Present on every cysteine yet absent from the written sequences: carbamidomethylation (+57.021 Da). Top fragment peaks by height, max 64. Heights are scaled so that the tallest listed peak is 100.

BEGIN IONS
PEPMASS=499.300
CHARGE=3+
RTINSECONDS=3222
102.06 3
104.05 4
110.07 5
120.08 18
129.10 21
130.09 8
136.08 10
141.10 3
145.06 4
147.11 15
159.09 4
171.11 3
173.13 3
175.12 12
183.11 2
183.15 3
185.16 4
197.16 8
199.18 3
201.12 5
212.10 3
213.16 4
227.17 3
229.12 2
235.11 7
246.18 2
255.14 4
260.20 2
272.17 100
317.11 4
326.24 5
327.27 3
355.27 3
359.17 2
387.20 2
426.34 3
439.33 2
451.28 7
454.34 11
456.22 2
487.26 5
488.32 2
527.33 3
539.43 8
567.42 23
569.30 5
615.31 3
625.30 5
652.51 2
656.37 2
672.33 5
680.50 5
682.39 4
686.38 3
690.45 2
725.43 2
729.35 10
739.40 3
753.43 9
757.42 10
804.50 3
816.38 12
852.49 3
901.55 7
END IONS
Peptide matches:
  KILVILSGGDLDPR 0.99
Molecular formula: C67H118N18O20 | Monoisotopic mass: 1494.8770 Da | Explained intensity: 56% | Backbone bonds with an ion: 10 of 13 | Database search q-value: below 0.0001 | Measured neutral mass: 1494.878 Da | Order not shown by the fragments: K1-L3, D10-L11
What each peak is: 145.06 [int SG] | 173.13 [int LS-CO] | 175.12 [y1] | 183.11 [int LS-H2O] | 185.16 [int LV-CO] | 199.18 [int IL-CO] | 201.12 [int LS] | 213.16 [int LV] | 227.17 [int IL] | 229.12 [int DL] | 255.14 [y2-NH3] | 272.17 [y2] | 317.11 [int SGGD] | 326.24 [int ILV] | 327.27 [a3] | 355.27 [b3] | 387.20 [y3] | 426.34 [a4] | 439.33 [int ILVI] | 454.34 [b4] | 539.43 [a5] | 567.42 [b5] | 615.31 [y5] | 652.51 [a6] | 672.33 [y6] | 680.50 [b6] | 729.35 [y7] | 816.38 [y8]

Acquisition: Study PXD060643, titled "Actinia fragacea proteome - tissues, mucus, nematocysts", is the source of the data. Sample: Actinia fragacea. Sample conditions: material: nematocysts; extract: SDT buffer protein extract, trypsin digest. Protein cleavage by trypsin. Instrument | Q Exactive HF.